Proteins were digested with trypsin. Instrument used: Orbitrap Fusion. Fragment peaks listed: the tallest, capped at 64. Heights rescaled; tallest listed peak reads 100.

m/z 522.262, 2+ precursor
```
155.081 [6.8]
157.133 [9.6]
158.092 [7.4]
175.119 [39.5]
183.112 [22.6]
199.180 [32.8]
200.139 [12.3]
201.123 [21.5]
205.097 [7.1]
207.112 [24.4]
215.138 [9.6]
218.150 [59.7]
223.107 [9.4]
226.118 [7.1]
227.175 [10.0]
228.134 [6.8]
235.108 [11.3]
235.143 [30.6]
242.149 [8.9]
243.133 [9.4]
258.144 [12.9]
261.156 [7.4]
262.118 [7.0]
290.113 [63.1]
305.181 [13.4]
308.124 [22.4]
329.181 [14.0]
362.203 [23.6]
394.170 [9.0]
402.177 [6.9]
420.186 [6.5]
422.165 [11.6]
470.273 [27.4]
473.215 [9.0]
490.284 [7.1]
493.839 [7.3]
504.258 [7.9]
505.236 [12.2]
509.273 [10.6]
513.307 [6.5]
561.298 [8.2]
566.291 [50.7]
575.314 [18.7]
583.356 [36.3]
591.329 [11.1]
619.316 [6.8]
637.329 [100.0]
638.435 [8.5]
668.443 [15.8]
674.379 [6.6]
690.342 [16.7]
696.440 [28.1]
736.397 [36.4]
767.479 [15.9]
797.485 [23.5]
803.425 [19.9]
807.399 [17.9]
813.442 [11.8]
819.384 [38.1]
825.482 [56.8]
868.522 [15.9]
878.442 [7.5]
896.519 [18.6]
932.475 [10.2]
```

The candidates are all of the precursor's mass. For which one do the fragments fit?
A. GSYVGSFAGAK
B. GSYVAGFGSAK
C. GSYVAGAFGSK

(B)
Matched b and y ions: 4 for A, 8 for B and 5 for C.

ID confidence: high, 99%
Assigned peaks:
637.329	y7
290.113	b3-18
218.150	y2
566.291	y6
736.397	y8
362.203	y4
308.124	b3
201.123	y2-17
305.181	y3
200.139	y2-18
509.273	y5
262.118	int(GFG)
228.134	int(VAG)
619.316	y7-18